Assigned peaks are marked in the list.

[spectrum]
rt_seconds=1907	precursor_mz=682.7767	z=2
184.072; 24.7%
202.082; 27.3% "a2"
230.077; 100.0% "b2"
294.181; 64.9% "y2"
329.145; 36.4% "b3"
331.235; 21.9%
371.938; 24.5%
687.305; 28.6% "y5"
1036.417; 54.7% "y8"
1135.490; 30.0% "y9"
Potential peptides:
  NDVSMMYDDFK - 90%
Calculated mass: 1363.5424 Da
Backbone bonds with an ion: 4 of 10
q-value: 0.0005
Order not fixed by the main ion series: N1-D2, S4-M6, Y7-D9, F10-K11

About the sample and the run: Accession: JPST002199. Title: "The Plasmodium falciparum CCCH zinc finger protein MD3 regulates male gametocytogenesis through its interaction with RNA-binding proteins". Experimental condition: organism: Plasmodium falciparum. Enzyme: trypsin. Fragmentation by HCD.